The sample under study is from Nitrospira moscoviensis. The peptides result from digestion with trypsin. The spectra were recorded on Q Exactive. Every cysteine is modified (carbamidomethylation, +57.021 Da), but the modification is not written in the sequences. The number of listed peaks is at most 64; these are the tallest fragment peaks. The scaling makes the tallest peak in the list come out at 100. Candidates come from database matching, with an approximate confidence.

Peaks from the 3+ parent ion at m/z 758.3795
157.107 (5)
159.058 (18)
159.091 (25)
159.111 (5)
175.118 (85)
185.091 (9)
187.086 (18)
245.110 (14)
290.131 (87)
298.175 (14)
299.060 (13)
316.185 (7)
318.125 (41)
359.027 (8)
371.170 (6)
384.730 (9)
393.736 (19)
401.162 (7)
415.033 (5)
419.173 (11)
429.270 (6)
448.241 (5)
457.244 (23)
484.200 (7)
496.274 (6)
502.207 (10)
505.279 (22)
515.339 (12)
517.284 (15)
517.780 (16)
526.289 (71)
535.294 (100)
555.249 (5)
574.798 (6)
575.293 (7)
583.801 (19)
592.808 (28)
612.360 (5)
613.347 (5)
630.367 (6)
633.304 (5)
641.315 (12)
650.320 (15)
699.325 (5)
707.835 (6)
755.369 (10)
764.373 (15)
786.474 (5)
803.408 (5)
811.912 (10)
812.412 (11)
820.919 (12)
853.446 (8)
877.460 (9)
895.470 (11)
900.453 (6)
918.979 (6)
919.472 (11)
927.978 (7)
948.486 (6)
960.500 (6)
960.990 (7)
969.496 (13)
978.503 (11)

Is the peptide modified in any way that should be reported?
No, there is none to report.

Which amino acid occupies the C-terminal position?
The residue is arginine (R).

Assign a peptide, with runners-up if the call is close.
MWTTLLLDDDPADRDAIRR
ID confidence: very high, 99%
Also possible: n/a

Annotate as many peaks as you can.
175.118 = y1, 515.339 = y4, 630.367 = y5, 393.736 = y6++, 535.294 = y9++, 592.808 = y10++, 650.320 = y11++, 707.835 = y12++, 764.373 = y13++, 820.919 = y14++, 877.460 = y15++, 927.978 = y16++, 978.503 = y17++, 318.125 = b2, 419.173 = b3, 633.304 = b5, 157.107 = y1-H2O, 612.360 = y5-H2O, 384.730 = y6-H2O++, 526.289 = y9-H2O++, 583.801 = y10-H2O++, 641.315 = y11-H2O++, 699.325 = y12-NH3++, 755.369 = y13-H2O++, 811.912 = y14-H2O++, 812.412 = y14-NH3++, 918.979 = y16-H2O++, 919.472 = y16-NH3++, 969.496 = y17-H2O++, 401.162 = b3-H2O, 502.207 = b4-H2O, 290.131 = a2, 298.175 = internal TTL-H2O, 316.185 = internal TTL, 429.270 = internal TTLL, 555.249 = internal PADRD, 159.091 = imm W